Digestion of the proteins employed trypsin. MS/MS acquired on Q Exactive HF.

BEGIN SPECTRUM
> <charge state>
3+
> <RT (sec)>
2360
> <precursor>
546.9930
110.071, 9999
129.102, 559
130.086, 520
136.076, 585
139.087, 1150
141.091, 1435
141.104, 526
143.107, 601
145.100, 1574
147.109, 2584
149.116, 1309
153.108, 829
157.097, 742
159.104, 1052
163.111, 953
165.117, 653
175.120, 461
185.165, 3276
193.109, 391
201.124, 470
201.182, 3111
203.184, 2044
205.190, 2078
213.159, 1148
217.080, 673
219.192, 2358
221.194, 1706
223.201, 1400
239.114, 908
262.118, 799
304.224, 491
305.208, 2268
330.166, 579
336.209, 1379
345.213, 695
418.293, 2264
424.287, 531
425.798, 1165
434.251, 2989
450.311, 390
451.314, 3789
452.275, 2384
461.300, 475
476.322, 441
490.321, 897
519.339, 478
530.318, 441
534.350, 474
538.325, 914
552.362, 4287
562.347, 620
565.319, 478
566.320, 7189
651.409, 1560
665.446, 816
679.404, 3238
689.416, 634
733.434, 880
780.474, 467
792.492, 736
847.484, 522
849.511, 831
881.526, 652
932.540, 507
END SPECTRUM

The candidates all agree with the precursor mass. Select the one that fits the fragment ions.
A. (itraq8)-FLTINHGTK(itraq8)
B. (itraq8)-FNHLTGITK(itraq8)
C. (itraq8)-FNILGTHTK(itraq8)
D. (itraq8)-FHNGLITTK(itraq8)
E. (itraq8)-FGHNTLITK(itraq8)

(itraq8)-FNILGTHTK(itraq8) (C). Series b and y, matched ions: 3 for A, 5 for B, 10 for C, 3 for D and 4 for E.

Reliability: confident
Ions assigned:
imm(H): 110.071
TH internal: 239.114
whole tag: 305.208
y3-H2O(2+): 336.209
y3(2+): 345.213
a1: 424.287
y1: 451.314
b1: 452.275
y2-H2O: 534.350
a2: 538.325
y2: 552.362
b2: 566.320
a3: 651.409
b3: 679.404
y3: 689.416
b4: 792.492
y5: 847.484
b5: 849.511
b6-H2O: 932.540